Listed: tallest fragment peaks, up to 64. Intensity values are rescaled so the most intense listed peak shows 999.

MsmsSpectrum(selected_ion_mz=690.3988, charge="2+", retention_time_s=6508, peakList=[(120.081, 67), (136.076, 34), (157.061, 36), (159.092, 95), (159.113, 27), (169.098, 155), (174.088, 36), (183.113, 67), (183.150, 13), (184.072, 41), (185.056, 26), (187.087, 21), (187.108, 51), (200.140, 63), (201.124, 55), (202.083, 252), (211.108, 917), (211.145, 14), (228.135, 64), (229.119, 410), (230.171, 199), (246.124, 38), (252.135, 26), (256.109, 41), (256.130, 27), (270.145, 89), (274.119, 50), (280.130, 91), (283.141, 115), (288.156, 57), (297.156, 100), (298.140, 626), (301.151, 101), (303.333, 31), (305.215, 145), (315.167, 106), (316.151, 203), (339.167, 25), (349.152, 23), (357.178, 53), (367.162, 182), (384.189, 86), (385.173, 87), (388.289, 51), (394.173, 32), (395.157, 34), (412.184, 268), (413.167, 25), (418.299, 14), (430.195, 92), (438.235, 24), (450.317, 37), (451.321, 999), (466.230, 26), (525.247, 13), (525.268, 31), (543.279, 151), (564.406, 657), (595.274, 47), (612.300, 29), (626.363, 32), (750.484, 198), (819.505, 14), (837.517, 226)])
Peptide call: [+42.0106]-SVSNLSWLK[+304.2071] (high, 99%)
Modifications: acetylation on the N-terminus and a TMTpro tag on K9; Molecular formula: C57[13C]7H103N13[15N]2O18; Monoisotopic mass: 1378.7781 Da; Precursor error: +3.6 ppm; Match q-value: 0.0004; Taxon: Rattus norvegicus; Precursor neutral mass: 1378.783 Da
Fragment ions: 451.321 y1, 211.108 b2-H2O, 564.406 y2, 298.140 b3-H2O, 229.119 b2, 412.184 b4-H2O, 202.083 internal SN, 837.517 y4, 316.151 b3, 750.484 y3, 169.098 internal VS-H2O, 543.279 b5, 305.215 tag ion, 283.141 internal VSN-H2O, 315.167 internal SNL, 301.151 internal VSN, 297.156 internal SNL-H2O, 159.092 immonium W, 430.195 b4, 228.135 internal NL, 200.140 internal NL-CO, 288.156 a3, 201.124 a2, 187.108 internal VS, 274.119 internal SW, 184.072 internal SN-H2O, 256.109 internal SW-H2O, 246.124 internal SW-CO, 174.088 internal SN-CO, 525.268 b5-H2O, 612.300 b6-H2O, 159.113 internal VS-CO, 413.167 b4-NH3, 819.505 y4-H2O

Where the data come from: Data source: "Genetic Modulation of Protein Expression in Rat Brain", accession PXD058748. Species: Rattus norvegicus. Experimental condition: material: whole brain. Digest: trypsin. Note that the data were acquired on Orbitrap Fusion with HCD fragmentation.